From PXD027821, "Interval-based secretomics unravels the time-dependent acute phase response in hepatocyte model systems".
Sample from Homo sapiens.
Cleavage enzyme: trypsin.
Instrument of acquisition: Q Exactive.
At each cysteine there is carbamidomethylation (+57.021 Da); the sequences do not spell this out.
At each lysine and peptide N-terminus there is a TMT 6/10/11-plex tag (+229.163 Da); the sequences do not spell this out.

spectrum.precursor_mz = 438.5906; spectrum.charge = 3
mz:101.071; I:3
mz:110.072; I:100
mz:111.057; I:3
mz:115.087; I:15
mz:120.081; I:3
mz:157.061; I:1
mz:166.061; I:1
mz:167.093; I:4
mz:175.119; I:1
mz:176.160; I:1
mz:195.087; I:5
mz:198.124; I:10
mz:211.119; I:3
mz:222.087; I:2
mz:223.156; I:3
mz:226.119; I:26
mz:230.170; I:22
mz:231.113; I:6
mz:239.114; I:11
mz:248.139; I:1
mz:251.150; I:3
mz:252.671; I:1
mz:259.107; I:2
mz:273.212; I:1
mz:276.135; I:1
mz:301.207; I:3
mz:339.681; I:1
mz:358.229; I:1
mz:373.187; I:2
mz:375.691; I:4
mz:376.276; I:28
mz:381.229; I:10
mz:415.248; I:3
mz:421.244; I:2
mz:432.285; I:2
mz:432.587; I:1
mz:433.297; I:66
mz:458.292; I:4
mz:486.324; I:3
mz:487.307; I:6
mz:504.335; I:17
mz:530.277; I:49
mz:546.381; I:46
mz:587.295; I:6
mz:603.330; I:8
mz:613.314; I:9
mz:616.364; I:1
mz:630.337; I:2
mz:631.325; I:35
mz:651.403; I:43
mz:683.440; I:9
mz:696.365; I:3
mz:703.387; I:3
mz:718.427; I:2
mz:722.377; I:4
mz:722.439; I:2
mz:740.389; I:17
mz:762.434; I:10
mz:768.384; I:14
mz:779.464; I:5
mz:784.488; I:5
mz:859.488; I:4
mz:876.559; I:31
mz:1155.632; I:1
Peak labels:
  376.276 y1 +K
  433.297 y2 +G
  546.381 y3 +L
  683.440 y4 +H
  784.488 y5 +T
  301.207 b1 +A
  358.229 b2 +G
  415.248 b3 +G
  530.277 b4 +D
  631.325 b5 +T
  768.384 b6 +H
  613.314 b5-H2O
  375.691 b6-H2O++
  273.212 a1
  603.330 a5
  740.389 a6
  432.587 precursor-H2O+++
  211.119 int TH-CO
  223.156 int HL-CO
  239.114 int TH
  251.150 int HL
  110.072 immonium H
  230.170 cleaved tag
Top hit: AGGDTHLGK
P(correct): 99%
Modified residues: only the fixed ones
Elemental formula: C51[13C]8H98N14[15N]2O17
Error: -0.4 ppm
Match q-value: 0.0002
Taxon: Homo sapiens
Measured neutral mass: 1312.750 Da